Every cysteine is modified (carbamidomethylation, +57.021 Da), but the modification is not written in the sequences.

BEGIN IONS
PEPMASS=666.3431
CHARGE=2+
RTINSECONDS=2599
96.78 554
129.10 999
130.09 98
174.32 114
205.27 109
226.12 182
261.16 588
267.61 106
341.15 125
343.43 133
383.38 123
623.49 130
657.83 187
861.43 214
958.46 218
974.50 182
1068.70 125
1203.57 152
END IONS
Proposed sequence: KNDLSEAEAINK [highly likely]
PTMs: none
Elemental formula: C55H94N16O22
Precursor error: -0.9 ppm
Intensity explained: 68%
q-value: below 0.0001
Protein match: Phosphomethylpyrimidine synthase (thiC, P45740)
Species: Bacillus subtilis
Stretches of unproven order: N2-D3, S5-A9, N11-K12
Peaks accounted for: 129.10 (y1-H2O), 261.16 (y2), 958.46 (b9), 861.43 (y8), 657.83 (precursor-NH3²⁺), 974.50 (y9), 226.12 (b2-NH3), 1203.57 (y11), 341.15 (b3-NH3), 130.09 (y1-NH3)

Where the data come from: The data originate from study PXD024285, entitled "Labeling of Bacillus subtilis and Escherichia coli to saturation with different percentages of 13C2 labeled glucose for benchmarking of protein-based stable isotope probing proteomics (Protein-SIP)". The study covers Escherichia coli and Bacillus subtilis subsp. subtilis 6051-HGW. Sample details: strain: ATCC 6051; material: cells; medium: Bacillus minimal medium with glucose; treatment: glucose-2-13C labeling; dose: 0% 13C2 glucose (natural abundance). Digest: trypsin. Instrument used: Q Exactive Plus. Fragmentation used: HCD.